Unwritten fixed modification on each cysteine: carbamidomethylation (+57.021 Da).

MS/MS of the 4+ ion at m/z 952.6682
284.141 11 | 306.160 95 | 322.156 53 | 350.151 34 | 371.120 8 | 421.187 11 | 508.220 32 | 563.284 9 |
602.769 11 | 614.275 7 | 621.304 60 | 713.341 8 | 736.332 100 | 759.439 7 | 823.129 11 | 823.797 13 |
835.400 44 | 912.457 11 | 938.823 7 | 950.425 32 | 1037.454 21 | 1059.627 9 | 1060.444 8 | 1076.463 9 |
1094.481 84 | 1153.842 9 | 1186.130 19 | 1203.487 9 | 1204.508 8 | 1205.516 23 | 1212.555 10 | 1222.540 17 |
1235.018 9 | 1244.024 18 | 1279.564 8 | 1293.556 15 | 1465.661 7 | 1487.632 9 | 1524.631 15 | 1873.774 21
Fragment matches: 284.141 -> int PW, 306.160 -> y2, 322.156 -> a2, 350.151 -> b2, 421.187 -> y3, 508.220 -> y4, 602.769 -> y11-H2O(2+), 614.275 -> int PWWSG, 621.304 -> y5, 713.341 -> int PWWSGV, 736.332 -> y6, 835.400 -> y7, 950.425 -> y8, 1037.454 -> y9, 1076.463 -> y10-H2O, 1094.481 -> y10, 1205.516 -> y11-NH3, 1222.540 -> y11, 1235.018 -> b20-H2O(2+), 1244.024 -> b20(2+), 1293.556 -> b21(2+), 1465.661 -> y14, 1873.774 -> b15
Assignment: YWSNYTWH(ox)GDQNPAHPWWSGVQGSDVDLSDMR (very weak); YWSNYTWHGDQNPAH(ox)PWWSGVQGSDVDLSDMR (very weak); YWSNYTWHGDQNP(ox)AHPWWSGVQGSDVDLSDMR (very weak); YWSNYTW(ox)HGDQNPAHPWWSGVQGSDVDLSDMR (very weak)
Localization is not certain.

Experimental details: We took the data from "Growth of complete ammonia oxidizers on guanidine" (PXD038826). The sample analysed here came from Candidatus Nitrospira inopinata. Enzyme used for proteolysis: trypsin. Fragmentation was carried out by HCD, with Q Exactive HF as the instrument.